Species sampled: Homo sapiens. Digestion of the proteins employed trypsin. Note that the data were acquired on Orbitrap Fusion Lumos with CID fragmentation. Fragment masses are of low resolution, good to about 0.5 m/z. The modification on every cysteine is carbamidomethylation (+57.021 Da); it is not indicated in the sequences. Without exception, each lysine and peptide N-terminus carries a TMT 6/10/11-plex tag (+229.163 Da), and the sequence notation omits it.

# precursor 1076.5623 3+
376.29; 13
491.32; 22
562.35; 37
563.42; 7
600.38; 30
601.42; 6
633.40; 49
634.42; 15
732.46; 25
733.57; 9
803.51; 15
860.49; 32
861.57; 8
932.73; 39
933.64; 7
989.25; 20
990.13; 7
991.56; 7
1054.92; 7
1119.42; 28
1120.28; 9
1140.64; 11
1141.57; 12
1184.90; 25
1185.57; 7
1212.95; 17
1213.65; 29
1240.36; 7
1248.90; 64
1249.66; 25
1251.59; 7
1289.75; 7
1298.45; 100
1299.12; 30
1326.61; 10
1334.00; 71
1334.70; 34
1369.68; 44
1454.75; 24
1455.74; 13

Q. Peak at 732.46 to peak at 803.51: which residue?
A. gap=71.05; residue=alanine (A); residue mass=71.04

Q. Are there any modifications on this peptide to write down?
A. No, none to report.

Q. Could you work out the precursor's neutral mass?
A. Result 3226.665 Da; calc: (m/z − 1.00728) × 3.

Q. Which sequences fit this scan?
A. ELQPSNLEADQPLQAIMEMGAVAADK
Confidence: 99%
Runners-up: none

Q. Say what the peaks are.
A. 376.29 [y1] | 491.32 [y2] | 562.35 [y3] | 563.42 [y3 isotope] | 600.38 [b3] | 601.42 [b3 isotope] | 633.40 [y4] | 634.42 [y4 isotope] | 732.46 [y5] | 733.57 [y5 isotope] | 803.51 [y6] | 860.49 [y7] | 861.57 [y7 isotope] | 932.73 [b15++] | 989.25 [b16++] | 991.56 [y8] | 1054.92 [b17++] | 1119.42 [b18++] | 1140.64 [b8] | 1184.90 [b19++] | 1212.95 [b20++] | 1248.90 [b21++] | 1251.59 [y10] | 1298.45 [b22++] | 1326.61 [b10] | 1334.00 [b23++] | 1369.68 [b24++] | 1454.75 [b11] | 1455.74 [b11 isotope]

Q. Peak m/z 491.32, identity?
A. The peak at m/z 491.32 comes from y2, that is, the last 2 residues (DK), charge 1+.